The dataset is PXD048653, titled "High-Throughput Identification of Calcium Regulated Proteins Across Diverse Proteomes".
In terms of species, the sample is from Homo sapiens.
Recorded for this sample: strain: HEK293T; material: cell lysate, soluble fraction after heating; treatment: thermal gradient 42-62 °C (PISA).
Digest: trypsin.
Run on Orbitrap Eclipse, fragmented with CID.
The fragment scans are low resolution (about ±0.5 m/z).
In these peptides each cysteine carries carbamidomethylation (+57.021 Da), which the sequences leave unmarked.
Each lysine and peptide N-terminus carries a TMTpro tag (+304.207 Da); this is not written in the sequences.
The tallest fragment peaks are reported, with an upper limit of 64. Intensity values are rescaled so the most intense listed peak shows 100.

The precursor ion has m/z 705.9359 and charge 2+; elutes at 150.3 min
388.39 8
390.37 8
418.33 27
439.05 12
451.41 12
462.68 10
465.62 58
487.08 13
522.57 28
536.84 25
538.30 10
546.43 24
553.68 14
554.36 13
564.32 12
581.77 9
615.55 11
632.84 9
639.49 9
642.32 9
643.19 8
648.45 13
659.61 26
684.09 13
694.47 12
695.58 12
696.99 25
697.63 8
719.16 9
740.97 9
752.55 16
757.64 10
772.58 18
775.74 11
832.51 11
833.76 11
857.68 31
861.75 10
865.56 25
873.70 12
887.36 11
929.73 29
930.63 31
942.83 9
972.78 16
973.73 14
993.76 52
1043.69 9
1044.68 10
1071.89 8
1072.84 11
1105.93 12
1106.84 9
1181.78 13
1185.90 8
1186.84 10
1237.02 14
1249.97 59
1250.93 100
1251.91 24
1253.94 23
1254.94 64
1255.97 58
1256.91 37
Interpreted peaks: 451.41 y3 +YLR, 538.30 y4 +S, 639.49 y5 +T, 752.55 y6 +L, 865.56 y7 +I, 993.76 y8 +Q, 418.33 b1 +L, 546.43 b2 +Q, 659.61 b3 +I, 772.58 b4 +L, 873.70 b5 +T, 1237.02 b8 +SYL, 390.37 a1, 696.99 parent-H2O^2
Putative IDs:
#1 LQILTSYLR [99%]
Mods: only the fixed ones; Elemental formula: C59[13C]7H112N14[15N]2O17; Error: +0.4 ppm; Explained intensity: 22%; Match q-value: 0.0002; Protein match: G patch domain-containing protein 11 (GPATCH11, Q8N954); Residues: 245-253; Neutral mass: 1409.857 Da